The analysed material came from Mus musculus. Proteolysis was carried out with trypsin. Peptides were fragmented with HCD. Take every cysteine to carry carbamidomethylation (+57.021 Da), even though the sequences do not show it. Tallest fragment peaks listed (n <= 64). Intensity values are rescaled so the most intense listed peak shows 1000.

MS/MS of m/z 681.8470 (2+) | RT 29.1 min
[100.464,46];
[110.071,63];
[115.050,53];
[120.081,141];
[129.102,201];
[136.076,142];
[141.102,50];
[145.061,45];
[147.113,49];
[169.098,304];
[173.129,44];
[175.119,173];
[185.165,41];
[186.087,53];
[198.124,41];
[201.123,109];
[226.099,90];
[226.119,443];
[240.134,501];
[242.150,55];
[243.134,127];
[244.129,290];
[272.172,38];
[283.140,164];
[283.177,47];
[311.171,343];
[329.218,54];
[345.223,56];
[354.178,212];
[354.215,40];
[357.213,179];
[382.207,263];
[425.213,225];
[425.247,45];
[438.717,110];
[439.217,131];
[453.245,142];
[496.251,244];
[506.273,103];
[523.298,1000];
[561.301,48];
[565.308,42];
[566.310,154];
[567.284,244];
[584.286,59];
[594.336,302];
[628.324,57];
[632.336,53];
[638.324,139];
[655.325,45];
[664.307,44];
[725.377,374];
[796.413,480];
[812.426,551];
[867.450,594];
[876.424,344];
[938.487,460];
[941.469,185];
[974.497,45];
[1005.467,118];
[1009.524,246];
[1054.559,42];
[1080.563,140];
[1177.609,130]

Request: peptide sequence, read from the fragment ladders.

The neutral mass calculated from the precursor m/z 681.8470 and charge 2+ is 1361.679 Da.

y-ion ladder, read starting at the C-terminus, from H2O plus a proton (19.018):
y1 175.119: +156.101 = R
y2 272.172: +97.053 = P
y? 523.298: +251.126 = residues left unassigned
y? 594.336: +71.038 = A
y? 725.377: +131.041 = M
y? 796.413: +71.036 = A
y? 867.450: +71.037 = A
y? 938.487: +71.037 = A
y? 1009.524: +71.037 = A
y? 1080.563: +71.039 = A
y? 1177.609: +97.046 = P
Mass difference, last y ion to MH+: 185.08 = tentatively A + N, or G + Q, order unknown

Reading from the N-terminal end, the b series starts at a proton (1.007):
b? 115.050: +114.043 = perhaps N, or G + G
b? 186.087: +71.037 = A
b? 283.140: +97.053 = P
b? 354.178: +71.038 = A
b? 425.213: +71.035 = A
b? 496.251: +71.038 = A
b? 567.284: +71.033 = A
b? 638.324: +71.040 = A

These singly charged ions give only part of the sequence: [114.043]APAAAAAMA[251.126]PR.

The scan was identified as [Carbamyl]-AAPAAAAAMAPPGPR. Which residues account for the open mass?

114.043: [Carbamyl]-A, 114.043 by calculation
251.126: PPG, 251.127 by calculation
The whole peptide comes to 1361.687 Da, against 1361.679 measured.

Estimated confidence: 90%
Assignments: 115.050 = b1 | 141.102 = int AP-CO | 169.098 = int AP | 175.119 = y1 | 186.087 = b2 | 240.134 = int APA | 272.172 = y2 | 283.140 = b3 | 311.171 = int APAA | 354.178 = b4 | 382.207 = int PAAAA | 425.213 = b5 | 453.245 = int PAAAAA | 496.251 = b6 | 506.273 = y5-NH3 | 523.298 = y5 | 567.284 = b7 | 594.336 = y6 | 638.324 = b8 | 725.377 = y7 | 796.413 = y8 | 867.450 = y9 | 938.487 = y10 | 1009.524 = y11 | 1080.563 = y12 | 1177.609 = y13